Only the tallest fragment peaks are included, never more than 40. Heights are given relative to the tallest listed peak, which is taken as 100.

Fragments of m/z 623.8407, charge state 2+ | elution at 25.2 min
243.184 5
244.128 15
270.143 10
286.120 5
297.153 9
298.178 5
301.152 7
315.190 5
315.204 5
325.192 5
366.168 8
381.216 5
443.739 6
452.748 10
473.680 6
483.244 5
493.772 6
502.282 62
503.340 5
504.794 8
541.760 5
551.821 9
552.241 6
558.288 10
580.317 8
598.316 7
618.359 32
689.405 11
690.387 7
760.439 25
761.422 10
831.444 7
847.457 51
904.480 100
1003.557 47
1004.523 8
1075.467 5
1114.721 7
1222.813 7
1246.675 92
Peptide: SGVVGSAADSLKR, almost certain, 99%
Formula: C51H91N17O19 | Mass error: -0.7 ppm | Share of listed intensity explained: 76% | Protein: PspA/IM30 family regulatory protein (CCNA_02447, A0A0H3CC43) | Protein positions: 162-174 | Neutral mass: 1245.667 Da | Peptide ends: one end was not made by the enzyme
Annotated peaks: 503.340 -> y4, 618.359 -> y5, 689.405 -> y6, 760.439 -> y7, 847.457 -> y8, 904.480 -> y9, 452.748 -> y9++, 1003.557 -> y10, 502.282 -> y10++, 551.821 -> y11++, 580.317 -> y12++, 244.128 -> b3, 558.288 -> b7, 443.739 -> y9-H2O++, 493.772 -> y10-NH3++, 325.192 -> b4-H2O, 1246.675 -> p

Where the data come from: Taxonomy: Caulobacter vibrioides NA1000. The peptides result from digestion with trypsin. The instrument was timsTOF Pro.